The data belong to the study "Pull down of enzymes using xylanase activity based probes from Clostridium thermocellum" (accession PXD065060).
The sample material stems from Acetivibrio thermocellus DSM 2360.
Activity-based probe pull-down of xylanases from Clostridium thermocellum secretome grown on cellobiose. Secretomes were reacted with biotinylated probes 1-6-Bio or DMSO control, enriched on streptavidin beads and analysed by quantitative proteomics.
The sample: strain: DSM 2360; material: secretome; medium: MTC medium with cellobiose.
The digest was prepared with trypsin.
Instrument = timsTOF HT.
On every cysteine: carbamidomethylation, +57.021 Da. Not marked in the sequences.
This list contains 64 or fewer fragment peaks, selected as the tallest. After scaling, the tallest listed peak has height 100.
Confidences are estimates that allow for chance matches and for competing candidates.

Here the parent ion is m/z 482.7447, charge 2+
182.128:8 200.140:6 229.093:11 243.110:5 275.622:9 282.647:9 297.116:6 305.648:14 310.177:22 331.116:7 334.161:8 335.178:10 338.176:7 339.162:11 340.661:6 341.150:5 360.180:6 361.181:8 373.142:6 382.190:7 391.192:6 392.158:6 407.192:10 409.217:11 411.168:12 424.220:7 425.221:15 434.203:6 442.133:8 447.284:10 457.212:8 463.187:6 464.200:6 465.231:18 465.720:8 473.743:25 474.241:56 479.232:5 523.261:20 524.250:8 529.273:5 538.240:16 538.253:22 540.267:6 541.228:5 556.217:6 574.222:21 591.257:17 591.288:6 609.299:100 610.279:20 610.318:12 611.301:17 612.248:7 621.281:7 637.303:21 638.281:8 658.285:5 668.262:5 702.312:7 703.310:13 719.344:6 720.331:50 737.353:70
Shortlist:
1. QVQANNYK (confident, 99%)
Mods: none; Molecular formula: C41H65N13O14; Calculated mass: 963.4774 Da; Precursor mass error: -2.6 ppm; Explained intensity: 54%; Bonds covered: 5 of 7; Neutral mass: 963.475 Da; Cleavage: one end was not made by the enzyme
What each peak is: 200.140 a2; 229.093 internal NN; 310.177 y2; 338.176 b3-H2O; 339.162 b3-NH3; 392.158 internal NNY; 407.192 y3-NH3; 409.217 b4-H2O; 424.220 y3; 473.743 prec-H2O++; 474.241 prec-NH3++; 523.261 b5-H2O; 524.250 b5-NH3; 538.253 y4; 609.299 y5; 637.303 b6-H2O; 638.281 b6-NH3; 720.331 y6-NH3; 737.353 y6